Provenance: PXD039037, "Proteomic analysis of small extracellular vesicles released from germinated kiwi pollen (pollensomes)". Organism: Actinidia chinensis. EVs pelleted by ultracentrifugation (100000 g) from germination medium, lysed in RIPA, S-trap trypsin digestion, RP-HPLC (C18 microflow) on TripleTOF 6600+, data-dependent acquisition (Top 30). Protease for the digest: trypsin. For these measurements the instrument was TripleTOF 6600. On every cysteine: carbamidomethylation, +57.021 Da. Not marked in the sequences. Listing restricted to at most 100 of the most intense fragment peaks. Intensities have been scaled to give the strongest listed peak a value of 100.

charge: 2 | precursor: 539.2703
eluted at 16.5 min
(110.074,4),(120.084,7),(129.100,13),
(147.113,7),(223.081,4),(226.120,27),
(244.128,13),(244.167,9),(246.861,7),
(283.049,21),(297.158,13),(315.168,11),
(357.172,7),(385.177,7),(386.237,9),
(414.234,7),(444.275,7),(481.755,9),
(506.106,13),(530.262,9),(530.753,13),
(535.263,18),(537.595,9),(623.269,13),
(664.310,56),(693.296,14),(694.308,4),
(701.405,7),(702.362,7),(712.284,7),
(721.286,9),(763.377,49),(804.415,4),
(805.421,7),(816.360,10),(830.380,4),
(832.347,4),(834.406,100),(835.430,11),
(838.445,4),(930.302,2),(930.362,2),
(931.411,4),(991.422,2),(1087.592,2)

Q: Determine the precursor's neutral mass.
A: It comes to 1076.526 Da, via (m/z − 1.00728) × 2.

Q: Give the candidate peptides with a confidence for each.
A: DKAVESLCR
Chance of being right: 99%

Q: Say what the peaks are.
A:
y_7 834.406
y_5 664.310
y_6 763.377
b_2-H2O 226.120
y_4 535.263
b_2 244.128
b_3-H2O 297.158
parent-NH3 2+ 530.753
b_3 315.168
parent-H2O 2+ 530.262
a_4 386.237
y_8 2+ 481.755
b_4 414.234

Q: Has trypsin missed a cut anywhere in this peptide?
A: Yes, 1: after K2.

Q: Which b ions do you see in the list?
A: b2, b3 and b4.

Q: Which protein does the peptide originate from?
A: Serine/threonine-protein phosphatase 2A (CEY00_Acc29411, A0A2R6PCT8), residues 104 to 112 (shared; other genes: 1).

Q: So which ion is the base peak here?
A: m/z 834.406 = y_7; the last 7 residues (AVESLCR), charge 1+.